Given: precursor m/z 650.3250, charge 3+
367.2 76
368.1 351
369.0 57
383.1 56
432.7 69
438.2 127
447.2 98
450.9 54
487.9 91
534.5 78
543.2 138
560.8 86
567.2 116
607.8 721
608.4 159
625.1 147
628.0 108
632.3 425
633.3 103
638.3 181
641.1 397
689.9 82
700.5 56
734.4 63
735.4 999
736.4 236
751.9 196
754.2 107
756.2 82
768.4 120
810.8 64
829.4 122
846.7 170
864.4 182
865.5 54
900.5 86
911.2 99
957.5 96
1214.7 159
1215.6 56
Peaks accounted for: 367.2 = y3 +GER[Label:13C(6)], 438.2 = y4 +A, 567.2 = y5 +E, 638.3 = y6 +A, 735.4 = y7 +P, 368.1 = y7++, 864.4 = y8 +E, 432.7 = y8++, 560.8 = y11++ +AGQ, 625.1 = y12++ +E, 751.9 = y15++ +PGV, 846.7 = y17++ +GK[Label:2H(4)], 911.2 = y18++ +E, 447.2 = b5, 700.5 = b8 +PGV, 829.4 = b9 +E, 900.5 = b10 +A, 450.9 = b10++, 957.5 = b11 +G, 543.2 = b12++ +Q, 1214.7 = b13 +E, 607.8 = b13++, 756.2 = b16++ +PAE, 534.5 = b12-H2O++, 736.4 = y7 isotope, 865.5 = y8 isotope, 1215.6 = b13 isotope
Candidate peptides: {"GAEGK[Label:2H(4)]PGVEAGQEPAEAGER[Label:13C(6)]": 0.99}
Calculated mass: 1947.9531 Da | Mass error: +0.0 ppm | Protein's organism: Homo sapiens

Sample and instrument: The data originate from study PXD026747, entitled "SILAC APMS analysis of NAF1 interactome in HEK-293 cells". This one is from Homo sapiens. Conditions of this sample: strain: Flp-In T-REx 293; material: cells; time: 3 h induction. Digested with trypsin. The mass spectrometer used for acquisition was LTQ Orbitrap Elite. Fragment masses are of low resolution, good to about 0.5 m/z.